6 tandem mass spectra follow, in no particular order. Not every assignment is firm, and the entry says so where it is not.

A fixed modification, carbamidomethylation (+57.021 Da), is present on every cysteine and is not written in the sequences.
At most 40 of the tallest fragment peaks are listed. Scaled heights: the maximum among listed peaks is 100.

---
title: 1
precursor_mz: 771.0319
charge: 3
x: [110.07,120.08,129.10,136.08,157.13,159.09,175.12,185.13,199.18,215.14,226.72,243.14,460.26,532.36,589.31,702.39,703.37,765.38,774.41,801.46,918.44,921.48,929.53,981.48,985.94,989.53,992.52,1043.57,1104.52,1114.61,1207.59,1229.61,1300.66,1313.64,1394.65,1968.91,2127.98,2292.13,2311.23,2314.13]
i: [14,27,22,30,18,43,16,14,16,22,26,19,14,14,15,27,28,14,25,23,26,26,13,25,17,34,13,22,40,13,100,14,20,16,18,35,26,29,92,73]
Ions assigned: y1-H2O = 129.10, imm Y = 136.08, a2 = 157.13, imm W = 159.09, b2 = 185.13, b9 = 918.44, y8 = 981.48, b10 = 1104.52, y10 = 1207.59, y16 = 1968.91
Best hit: ALGTPNNEVWPEVESLQDYK and a sodium ion in place of a proton (+21.982 Da), position not fixed by the fragments
Chance of being right: 0.40
Not ruled out: none in contention
Neutral mass: 2310.074 Da

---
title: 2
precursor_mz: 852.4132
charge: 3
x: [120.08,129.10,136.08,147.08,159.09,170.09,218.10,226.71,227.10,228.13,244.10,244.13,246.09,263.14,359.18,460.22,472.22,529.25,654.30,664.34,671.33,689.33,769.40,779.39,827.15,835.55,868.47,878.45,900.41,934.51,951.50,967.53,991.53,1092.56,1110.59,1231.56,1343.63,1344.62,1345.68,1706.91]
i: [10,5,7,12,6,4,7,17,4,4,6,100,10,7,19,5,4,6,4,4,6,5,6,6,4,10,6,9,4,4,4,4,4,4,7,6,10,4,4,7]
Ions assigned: y1 = 147.08, a2 = 218.10, y2-NH3 = 227.10, y2 = 244.13, b2 = 246.09, b3 = 359.18, b4 = 460.22, y4 = 472.22, y5 = 529.25, b7-H2O = 671.33, b7 = 689.33, b12 = 1231.56, b13 = 1344.62
Best hit: NMITGTAPLDGCILVVAANDGPMPQ
Chance of being right: 0.90
Not ruled out: none in contention
PTMs: only the fixed ones; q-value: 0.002; Source protein: Elongation factor Tu, mitochondrial (TUFM, P49411); Neutral mass: 2554.218 Da; Order not shown by the fragments: N1-M2, G5-A7, P8-C12, L14-D20, P22-M23

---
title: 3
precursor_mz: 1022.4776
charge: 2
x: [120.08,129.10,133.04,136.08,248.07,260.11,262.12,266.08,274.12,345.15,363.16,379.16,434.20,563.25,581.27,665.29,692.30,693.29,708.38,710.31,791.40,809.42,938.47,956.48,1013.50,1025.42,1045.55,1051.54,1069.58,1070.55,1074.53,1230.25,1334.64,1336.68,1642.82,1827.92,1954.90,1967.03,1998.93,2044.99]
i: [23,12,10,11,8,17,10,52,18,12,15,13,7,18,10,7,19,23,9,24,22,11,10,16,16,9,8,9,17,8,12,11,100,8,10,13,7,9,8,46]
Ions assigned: imm F = 120.08, imm C(cam) = 133.04, y2-H2O = 248.07, b2 = 262.12, y2 = 266.08, int. LC = 274.12, b3-H2O = 345.15, b3 = 363.16, y3 = 379.16, int. NTFA = 434.20, b5 = 581.27, b6-H2O = 692.30, b6-NH3 = 693.29, b6 = 710.31, b10 = 1074.53, y12 = 1334.64
Best hit: FNTFAEPGPITNQTFLCS
Chance of being right: 0.90
Not ruled out: none in contention
PTMs: only the fixed ones; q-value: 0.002; Source protein: Ubiquitin carboxyl-terminal hydrolase 20 (USP20, Q9Y2K6); Neutral mass: 2042.941 Da; Order not shown by the fragments: F1-N2, F4-A5, P7-I10, T11-F15, C17-S18

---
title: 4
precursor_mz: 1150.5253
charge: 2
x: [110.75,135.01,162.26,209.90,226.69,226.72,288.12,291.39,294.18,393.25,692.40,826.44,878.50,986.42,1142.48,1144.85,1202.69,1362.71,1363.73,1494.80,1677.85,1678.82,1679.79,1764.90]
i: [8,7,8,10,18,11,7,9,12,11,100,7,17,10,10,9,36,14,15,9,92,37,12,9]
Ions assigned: int. SEA = 288.12, y2 = 294.18, y3 = 393.25, y6 = 692.40, y8 = 878.50, y11 = 1202.69, y12 = 1362.71, y15 = 1677.85
Best hit: SCSEASPSMCPVQSVPTTVFK selected as M+1
Chance of being right: 0.90
Not ruled out: none in contention
PTMs: only the fixed ones; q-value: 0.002; Source protein: Lysine-specific demethylase 3A (KDM3A, Q9Y4C1); Neutral mass: 2299.036 Da (M+1 peak); Order not shown by the fragments: S1-S6, P7-M9, P11-Q13, S14-V15, P16-T18, F20-K21

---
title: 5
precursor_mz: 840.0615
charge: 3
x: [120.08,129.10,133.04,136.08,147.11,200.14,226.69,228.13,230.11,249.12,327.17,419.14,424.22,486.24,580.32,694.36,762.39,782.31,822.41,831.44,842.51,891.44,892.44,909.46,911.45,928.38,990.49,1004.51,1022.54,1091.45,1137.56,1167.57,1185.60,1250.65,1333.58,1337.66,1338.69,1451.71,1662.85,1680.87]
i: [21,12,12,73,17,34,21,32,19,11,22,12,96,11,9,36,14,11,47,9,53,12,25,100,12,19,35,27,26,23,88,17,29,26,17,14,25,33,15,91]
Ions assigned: imm F = 120.08, imm C(cam) = 133.04, imm Y = 136.08, y2 = 230.11, a2 = 249.12, y3 = 327.17, b3-H2O = 419.14, y4 = 424.22, int. SQNR = 486.24, y5 = 580.32, y6 = 694.36, b6-H2O = 782.31, y8-H2O = 891.44, y8-NH3 = 892.44, y8 = 909.46, b7 = 928.38, y9 = 1022.54, b8 = 1091.45, y10 = 1185.60, b10 = 1333.58
Best hit: EFCSYLQYLEYLSQNRPPPN
Chance of being right: 0.99
Not ruled out: none in contention
PTMs: only the fixed ones; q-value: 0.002; Source protein: Protein arginine N-methyltransferase 5 (PRMT5, O14744); Neutral mass: 2517.163 Da; Order not shown by the fragments: E1-Q7, L9-E10, S13-Q14, P19-N20

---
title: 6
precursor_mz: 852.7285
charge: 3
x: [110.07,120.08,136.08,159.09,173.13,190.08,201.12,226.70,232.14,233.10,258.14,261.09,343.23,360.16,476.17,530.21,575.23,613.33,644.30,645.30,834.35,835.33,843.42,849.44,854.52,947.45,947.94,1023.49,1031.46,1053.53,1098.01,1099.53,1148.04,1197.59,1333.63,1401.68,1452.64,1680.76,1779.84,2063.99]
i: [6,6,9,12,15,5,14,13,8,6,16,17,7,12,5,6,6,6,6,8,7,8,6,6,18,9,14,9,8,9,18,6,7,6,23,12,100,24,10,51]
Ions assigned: imm H = 110.07, imm W = 159.09, y2 = 232.14, a2 = 233.10, b2 = 261.09, b3 = 360.16, b5-H2O = 530.21, y16 2+ = 947.45, y18-H2O 2+ = 1023.49, y19 2+ = 1098.01, y12 = 1452.64, y14 = 1680.76, y15 = 1779.84, y18 = 2063.99
Best hit: EMVMGLNVLDPHTSHSWLCDGR selected as M+2
Chance of being right: 0.90
Not ruled out: none in contention
PTMs: only the fixed ones; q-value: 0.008; Source protein: Lysine-specific demethylase 3B (KDM3B, Q7LBC6); Neutral mass: 2555.164 Da (M+2 peak); Order not shown by the fragments: E1-M2, G5-L6, L9-D10, P11-D20, G21-R22

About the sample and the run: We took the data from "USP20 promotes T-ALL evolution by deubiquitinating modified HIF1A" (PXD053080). The biological material was derived from Homo sapiens. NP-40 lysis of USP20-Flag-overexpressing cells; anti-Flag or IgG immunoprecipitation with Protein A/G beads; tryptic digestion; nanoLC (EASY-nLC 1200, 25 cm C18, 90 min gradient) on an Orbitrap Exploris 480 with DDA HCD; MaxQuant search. The digestion used trypsin. The instrument used was Orbitrap Exploris 480. Charge deconvolution was applied to those fragments whose charge was readable.